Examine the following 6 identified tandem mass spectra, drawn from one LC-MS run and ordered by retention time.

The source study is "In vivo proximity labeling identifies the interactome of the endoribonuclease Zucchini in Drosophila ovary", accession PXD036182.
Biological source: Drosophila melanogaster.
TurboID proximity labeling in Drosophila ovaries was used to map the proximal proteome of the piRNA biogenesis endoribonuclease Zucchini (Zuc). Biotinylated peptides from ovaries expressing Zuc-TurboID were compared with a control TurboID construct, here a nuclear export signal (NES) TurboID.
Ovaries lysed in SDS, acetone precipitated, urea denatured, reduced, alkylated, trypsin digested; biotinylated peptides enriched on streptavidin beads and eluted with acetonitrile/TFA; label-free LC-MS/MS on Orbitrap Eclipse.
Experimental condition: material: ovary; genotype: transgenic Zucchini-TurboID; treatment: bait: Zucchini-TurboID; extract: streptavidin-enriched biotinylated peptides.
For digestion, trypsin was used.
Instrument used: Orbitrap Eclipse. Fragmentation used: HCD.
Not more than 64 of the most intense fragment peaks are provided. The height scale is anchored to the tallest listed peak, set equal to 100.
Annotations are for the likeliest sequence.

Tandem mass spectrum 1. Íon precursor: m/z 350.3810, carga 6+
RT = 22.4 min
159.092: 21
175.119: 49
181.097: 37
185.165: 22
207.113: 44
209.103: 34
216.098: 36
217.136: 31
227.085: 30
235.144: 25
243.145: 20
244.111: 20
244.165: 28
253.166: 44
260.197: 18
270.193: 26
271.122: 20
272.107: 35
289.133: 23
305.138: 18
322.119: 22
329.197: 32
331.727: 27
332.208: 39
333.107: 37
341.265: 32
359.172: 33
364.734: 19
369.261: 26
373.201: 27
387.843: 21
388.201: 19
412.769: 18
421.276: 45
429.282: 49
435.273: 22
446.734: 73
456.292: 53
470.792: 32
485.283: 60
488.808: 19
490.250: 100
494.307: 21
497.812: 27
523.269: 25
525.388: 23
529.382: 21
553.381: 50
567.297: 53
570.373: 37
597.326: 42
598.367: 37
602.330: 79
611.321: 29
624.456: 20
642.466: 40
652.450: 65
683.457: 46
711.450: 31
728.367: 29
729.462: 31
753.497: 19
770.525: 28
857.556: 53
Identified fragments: 260.197 (y2+), 529.382 (y4+), 642.466 (y5+), 770.525 (y6+), 857.556 (y7+), 429.282 (y7++), 497.812 (y8++), 332.208 (y8+++), 753.497 (y6-NH3+), 488.808 (y8-H2O++)
Candidate sequences:
1) YC[+57.0215]KVIRVIAHSQIRLIK	90%
PTMs: carbamidomethylation on C2
Calculated monoisotopic mass: 2096.2405 Da
Share of listed intensity explained: 14%
Measured neutral mass: 2096.242 Da
Order not shown by the fragments: Y1-A9, R14-L15, I16-K17

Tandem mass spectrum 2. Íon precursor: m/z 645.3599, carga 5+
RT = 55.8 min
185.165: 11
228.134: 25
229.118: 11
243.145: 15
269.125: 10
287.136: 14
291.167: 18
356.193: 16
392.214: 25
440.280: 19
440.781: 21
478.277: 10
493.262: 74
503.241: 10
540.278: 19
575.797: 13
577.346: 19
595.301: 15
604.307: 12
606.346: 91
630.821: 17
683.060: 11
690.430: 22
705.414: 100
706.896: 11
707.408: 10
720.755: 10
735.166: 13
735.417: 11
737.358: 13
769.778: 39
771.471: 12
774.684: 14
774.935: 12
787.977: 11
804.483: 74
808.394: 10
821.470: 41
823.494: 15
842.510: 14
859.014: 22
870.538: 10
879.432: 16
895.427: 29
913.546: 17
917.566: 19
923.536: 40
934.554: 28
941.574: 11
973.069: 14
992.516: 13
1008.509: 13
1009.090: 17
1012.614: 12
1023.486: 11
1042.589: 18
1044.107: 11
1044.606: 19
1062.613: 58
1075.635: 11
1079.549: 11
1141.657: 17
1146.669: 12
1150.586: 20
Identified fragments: 291.167 (y3+), 392.214 (y4+), 493.262 (y5+), 606.346 (y6+), 705.414 (y7+), 804.483 (y8+), 917.566 (y9+), 1075.635 (y11+), 1146.669 (y12+), 787.977 (y16++), 823.494 (y17++), 859.014 (y18++), 923.536 (y19++), 973.069 (y20++), 1044.107 (y22++), 287.136 (b4+), 1023.486 (b12+), 604.307 (b14++), 269.125 (b4-H2O+), 503.241 (b12-H2O++), 595.301 (b14-H2O++), 630.821 (b15-H2O++), 229.118 (int(ID)), 1044.606 (y22++ isotope)
Candidate sequences:
1) GAGTIDASHAAAIAAVEAATKAKASAIVVITTSGK	99%
PTMs: none
Calculated monoisotopic mass: 3221.7620 Da
Share of listed intensity explained: 48%
Measured neutral mass: 3221.763 Da
Order not shown by the fragments: G1-T4, I5-A12, T20-K23, S25-A26, S33-K35
Looks chimeric with: VQQLMIVVFGR (2+, m/z 645.37): 228.134 (b2+), 356.193 (b3+), 478.277 (y4+), 577.346 (y5+), 690.430 (y6+), 821.470 (y7+), 934.554 (y8+), 1062.613 (y9+)

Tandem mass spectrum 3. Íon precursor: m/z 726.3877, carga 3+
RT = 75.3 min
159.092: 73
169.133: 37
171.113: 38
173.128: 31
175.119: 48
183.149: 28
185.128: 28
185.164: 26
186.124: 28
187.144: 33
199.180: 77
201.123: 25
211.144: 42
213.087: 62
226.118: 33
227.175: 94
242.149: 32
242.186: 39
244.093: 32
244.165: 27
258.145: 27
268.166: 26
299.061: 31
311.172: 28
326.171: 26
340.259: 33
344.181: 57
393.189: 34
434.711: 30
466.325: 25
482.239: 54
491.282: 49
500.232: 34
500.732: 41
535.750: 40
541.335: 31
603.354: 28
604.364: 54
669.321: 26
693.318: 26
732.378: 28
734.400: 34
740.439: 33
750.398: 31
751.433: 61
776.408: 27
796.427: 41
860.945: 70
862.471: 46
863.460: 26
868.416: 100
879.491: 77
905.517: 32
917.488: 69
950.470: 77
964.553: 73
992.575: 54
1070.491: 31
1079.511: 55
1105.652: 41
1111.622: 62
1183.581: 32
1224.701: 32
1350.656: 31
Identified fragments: 603.354 (y5+), 734.400 (y6+), 950.470 (y8+), 1079.511 (y9+), 1350.656 (y12+), 732.378 (y13++), 796.427 (y14++), 860.945 (y15++), 917.488 (y16++), 344.181 (b3+), 258.145 (y2-NH3+), 213.087 (b2-H2O+), 326.171 (b3-H2O+)
Candidate sequences:
1) [+42.0106]-STILEKISAIESEMARTQK	99%
PTMs: acetylation on the N-terminus
Calculated monoisotopic mass: 2176.1409 Da
Share of listed intensity explained: 22%
Measured neutral mass: 2176.141 Da
Order not shown by the fragments: S1-I3, S8-I10, S12-E13, A15-K19

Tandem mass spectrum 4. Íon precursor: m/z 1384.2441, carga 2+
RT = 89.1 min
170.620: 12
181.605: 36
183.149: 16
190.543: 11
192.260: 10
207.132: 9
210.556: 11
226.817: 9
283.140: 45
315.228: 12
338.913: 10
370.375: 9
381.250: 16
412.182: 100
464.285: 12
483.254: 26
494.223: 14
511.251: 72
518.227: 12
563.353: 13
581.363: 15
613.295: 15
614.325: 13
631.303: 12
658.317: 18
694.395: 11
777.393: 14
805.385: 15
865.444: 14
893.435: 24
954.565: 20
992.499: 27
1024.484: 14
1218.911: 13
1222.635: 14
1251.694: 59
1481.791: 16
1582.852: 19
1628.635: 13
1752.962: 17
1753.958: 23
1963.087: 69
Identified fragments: 954.565 (y8+), 1251.694 (y11+), 1481.791 (y13+), 1582.852 (y14+), 1752.962 (y16+), 1963.087 (y18+), 805.385 (b7+), 777.393 (a7+), 283.140 (int(PGQ)), 381.250 (int(PIGL)), 412.182 (int(PGQE)), 511.251 (int(PGQEV)), 518.227 (int(PAEGY)), 581.363 (int(PIGLTV)), 631.303 (int(PAEGYL)), 1753.958 (y16+ isotope)
Candidate sequences:
1) FFPGQEVPIGLTVMPAEGYLYVVLK	90%
PTMs: none
Calculated monoisotopic mass: 2766.4706 Da
Share of listed intensity explained: 57%
Measured neutral mass: 2766.474 Da
Order not shown by the fragments: F1-V7, P8-I9, G10-L11, V13-M14, P15-E17, G18-K25

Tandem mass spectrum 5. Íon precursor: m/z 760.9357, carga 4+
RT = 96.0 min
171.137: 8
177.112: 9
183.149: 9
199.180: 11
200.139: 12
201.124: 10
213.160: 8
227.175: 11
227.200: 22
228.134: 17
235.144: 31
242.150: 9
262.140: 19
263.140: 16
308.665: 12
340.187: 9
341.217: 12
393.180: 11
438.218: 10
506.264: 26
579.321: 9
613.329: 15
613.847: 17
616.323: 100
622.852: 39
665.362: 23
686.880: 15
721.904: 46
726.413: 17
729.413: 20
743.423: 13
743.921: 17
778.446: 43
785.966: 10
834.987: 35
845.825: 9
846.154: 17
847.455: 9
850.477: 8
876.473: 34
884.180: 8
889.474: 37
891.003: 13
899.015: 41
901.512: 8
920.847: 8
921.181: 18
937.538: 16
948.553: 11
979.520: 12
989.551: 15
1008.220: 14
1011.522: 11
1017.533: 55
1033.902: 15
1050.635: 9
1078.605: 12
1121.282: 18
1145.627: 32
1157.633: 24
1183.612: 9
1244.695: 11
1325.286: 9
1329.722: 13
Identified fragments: 262.140 (y2+), 393.180 (y3+), 506.264 (y4+), 847.455 (y7+), 1157.633 (y10+), 579.321 (y10++), 1329.722 (y12+), 665.362 (y12++), 721.904 (y13++), 778.446 (y14++), 834.987 (y15++), 899.015 (y16++), 948.553 (y17++), 613.329 (b5+), 726.413 (b6+), 889.474 (b7+), 1017.533 (b8+), 1145.627 (b9+), 1244.695 (b10+), 622.852 (b10++), 686.880 (b11++), 743.423 (b12++), 845.825 (b22+++), 613.847 (b10-H2O++), 199.180 (int(IL-CO)), 200.139 (int(VQ-CO)), 227.175 (int(IL)), 228.134 (int(VQ)), 242.150 (int(QL)), 341.217 (int(VQL)), 743.921 (b12++ isotope), 846.154 (b22+++ isotope)
Candidate sequences:
1) DDILRIYQKVQLIIATPGRILDLMDK	99%
PTMs: none
Calculated monoisotopic mass: 3039.7155 Da
Share of listed intensity explained: 57%
Measured neutral mass: 3039.714 Da
Order not shown by the fragments: D1-R5, A15-T16, P17-R19, I20-D22, D25-K26

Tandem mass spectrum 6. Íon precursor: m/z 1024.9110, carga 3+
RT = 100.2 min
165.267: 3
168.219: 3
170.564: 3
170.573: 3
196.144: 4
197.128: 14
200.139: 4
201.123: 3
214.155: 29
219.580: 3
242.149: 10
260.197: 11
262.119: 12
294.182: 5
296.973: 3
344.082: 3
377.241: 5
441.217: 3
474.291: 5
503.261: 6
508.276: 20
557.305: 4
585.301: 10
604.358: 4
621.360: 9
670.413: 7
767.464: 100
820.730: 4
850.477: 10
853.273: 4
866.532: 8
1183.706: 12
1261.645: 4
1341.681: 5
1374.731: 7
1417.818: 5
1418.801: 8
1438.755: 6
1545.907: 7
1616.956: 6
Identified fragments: 260.197 (y2+), 474.291 (y4+), 670.413 (y6+), 767.464 (y7+), 866.532 (y8+), 1183.706 (y11+), 1417.818 (y13+), 1545.907 (y14+), 1616.956 (y15+), 242.149 (b2+), 503.261 (b4+), 585.301 (b5-NH3+), 1438.755 (b13-H2O+), 214.155 (a2+), 197.128 (int(VP)), 200.139 (int(AK)), 262.119 (int(FN)), 294.182 (int(VPP)), 508.276 (int(PPVVD)), 621.360 (int(PPVVDL))
Candidate sequences:
1) QIFNVNTLDLQAVAKSFGFLVPPVVDLK	90%
PTMs: none
Calculated monoisotopic mass: 3071.7059 Da
Share of listed intensity explained: 76%
Measured neutral mass: 3071.711 Da
Order not shown by the fragments: Q1-I2, F3-N4, V5-V13, S16-F17, G18-L20, P23-V24, V25-D26, L27-K28